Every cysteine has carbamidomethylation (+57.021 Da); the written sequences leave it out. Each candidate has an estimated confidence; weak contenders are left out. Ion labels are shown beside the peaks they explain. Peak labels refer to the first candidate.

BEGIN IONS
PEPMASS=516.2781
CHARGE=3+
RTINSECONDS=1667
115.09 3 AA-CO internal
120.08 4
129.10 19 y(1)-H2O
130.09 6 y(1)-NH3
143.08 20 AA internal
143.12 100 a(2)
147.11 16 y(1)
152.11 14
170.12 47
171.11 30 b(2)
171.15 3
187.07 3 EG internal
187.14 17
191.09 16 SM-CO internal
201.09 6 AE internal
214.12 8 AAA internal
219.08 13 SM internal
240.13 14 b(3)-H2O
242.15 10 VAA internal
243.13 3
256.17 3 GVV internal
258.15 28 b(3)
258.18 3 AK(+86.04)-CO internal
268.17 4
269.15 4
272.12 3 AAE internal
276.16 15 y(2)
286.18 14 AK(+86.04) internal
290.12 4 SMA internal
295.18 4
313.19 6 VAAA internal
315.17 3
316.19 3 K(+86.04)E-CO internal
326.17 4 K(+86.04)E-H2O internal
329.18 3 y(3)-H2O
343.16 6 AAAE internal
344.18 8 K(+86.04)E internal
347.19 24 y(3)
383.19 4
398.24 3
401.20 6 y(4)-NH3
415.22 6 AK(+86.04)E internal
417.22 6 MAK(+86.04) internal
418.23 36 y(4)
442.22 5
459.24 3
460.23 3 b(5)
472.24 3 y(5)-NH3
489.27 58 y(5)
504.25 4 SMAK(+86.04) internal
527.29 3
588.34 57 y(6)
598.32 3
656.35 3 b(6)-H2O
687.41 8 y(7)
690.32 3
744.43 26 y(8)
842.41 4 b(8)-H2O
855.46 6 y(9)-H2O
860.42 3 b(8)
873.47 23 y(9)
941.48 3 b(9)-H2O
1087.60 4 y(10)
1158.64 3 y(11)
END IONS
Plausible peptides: {"GLSMAK(+86.04)EGVVAAAEK": "highly likely"}
Modified residues: hydroxyisobutyrylation on K6
Formula: C66H115N17O23S
Precursor mass error: +3.4 ppm
Bond coverage: 13 of 14
Stretches of unproven order: G1-L2

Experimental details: The sample was sourced from Mus musculus. Protein digestion was performed with trypsin. Mass spectrometer: Q Exactive Plus. Fragmentation method: HCD.